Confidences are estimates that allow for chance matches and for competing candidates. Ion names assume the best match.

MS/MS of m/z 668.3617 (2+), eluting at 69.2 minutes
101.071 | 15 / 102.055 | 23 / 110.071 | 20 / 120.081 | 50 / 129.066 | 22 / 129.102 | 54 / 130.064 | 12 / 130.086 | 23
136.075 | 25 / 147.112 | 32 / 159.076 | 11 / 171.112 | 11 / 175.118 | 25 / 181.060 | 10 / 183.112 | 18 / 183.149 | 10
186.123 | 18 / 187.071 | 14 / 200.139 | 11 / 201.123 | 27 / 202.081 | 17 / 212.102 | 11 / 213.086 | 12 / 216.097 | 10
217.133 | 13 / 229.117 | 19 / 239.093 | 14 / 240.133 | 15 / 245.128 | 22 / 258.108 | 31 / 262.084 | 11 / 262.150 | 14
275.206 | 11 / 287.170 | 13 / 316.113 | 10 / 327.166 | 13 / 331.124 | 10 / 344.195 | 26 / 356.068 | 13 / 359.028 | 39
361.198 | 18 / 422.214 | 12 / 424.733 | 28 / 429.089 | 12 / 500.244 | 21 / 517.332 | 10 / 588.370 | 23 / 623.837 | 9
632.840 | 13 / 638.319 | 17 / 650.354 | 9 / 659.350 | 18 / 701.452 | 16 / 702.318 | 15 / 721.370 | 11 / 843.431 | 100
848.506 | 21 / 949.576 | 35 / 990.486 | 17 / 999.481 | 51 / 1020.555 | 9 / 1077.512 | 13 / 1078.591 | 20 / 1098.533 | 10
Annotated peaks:
101.071,a2
102.055,imm E
120.081,imm F
129.066,b2
129.102,y1-H2O
130.086,y1-NH3
147.112,y1
258.108,b3
275.206,y2
316.113,int(GEE)
517.332,y4
588.370,y5
623.837,y11-H2O²⁺
632.840,y11²⁺
659.350,precursor-H2O²⁺
701.452,y6
949.576,y8
Best hit: AGEETFLAELKK [0.99]
Error: +0.5 ppm; Explained intensity: 31%; Bonds covered: 9 of 11; Observed mass: 1334.709 Da; Stretches of unproven order: T5-F6, E9-L10

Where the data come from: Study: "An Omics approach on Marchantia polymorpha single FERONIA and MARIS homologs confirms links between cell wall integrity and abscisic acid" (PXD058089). The sample originates from Marchantia polymorpha. Recorded for this sample: run type: fraction series; material: thallus with rhizoids; pooled conditions: Tak-1, Tak-2, Mpfer-1, Mpmri-1; extract: strong cation exchange fractionation; fraction: SCX fraction 8. The peptides result from digestion with trypsin. Acquisition: HCD on Q Exactive Plus.